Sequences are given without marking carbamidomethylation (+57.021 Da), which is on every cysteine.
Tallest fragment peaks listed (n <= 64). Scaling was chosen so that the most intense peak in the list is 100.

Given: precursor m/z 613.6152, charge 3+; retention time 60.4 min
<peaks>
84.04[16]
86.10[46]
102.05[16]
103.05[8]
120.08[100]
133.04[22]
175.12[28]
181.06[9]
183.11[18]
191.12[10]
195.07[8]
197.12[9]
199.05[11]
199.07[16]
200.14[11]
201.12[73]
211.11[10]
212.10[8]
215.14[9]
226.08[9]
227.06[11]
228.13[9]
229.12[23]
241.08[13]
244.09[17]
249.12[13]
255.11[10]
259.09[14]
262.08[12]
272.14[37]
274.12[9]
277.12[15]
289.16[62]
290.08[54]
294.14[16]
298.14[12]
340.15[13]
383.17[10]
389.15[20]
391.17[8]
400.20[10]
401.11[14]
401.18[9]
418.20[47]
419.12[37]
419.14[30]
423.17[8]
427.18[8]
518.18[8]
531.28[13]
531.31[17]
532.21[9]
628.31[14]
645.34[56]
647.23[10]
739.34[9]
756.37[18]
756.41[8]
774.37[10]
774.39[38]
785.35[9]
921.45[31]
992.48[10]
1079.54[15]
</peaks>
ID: DLCEEISAFENLENR (0.99)
Modified residues: only the fixed ones | Elemental formula: C76H119N21O30S | Matched intensity: 72% | Residues the ladder does not order: D1-L2, I6-S7
Ion assignments: y1 at 175.12, y2 at 289.16, y3 at 418.20, y4 at 531.28, y5 at 645.34, y6 at 774.37, y7 at 921.45, y8 at 992.48, b2 at 229.12, b3 at 389.15, b4 at 518.18, b5 at 647.23, y2-NH3 at 272.14, y3-H2O at 400.20, y3-NH3 at 401.18, y5-NH3 at 628.31, y6-H2O at 756.37, b2-H2O at 211.11, a2 at 201.12, int. NL-CO at 200.14, int. NL at 228.13, int. EE-H2O at 241.08, int. EN at 244.09, int. EE at 259.09, int. CE-CO at 262.08, int. LC at 274.12, int. FE at 277.12, int. CE at 290.08, int. CEE-H2O at 401.11, int. CEE at 419.12, int. LCEE at 532.21, Imm-E-H2O at 84.04, Imm-L/I at 86.10, Imm-E at 102.05, Imm-F at 120.08, Imm-C(cam) at 133.04

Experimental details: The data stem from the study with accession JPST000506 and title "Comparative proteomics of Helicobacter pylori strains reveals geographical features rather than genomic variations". Sample conditions: organism: Helicobacter pylori. Enzymatic digestion was performed using trypsin.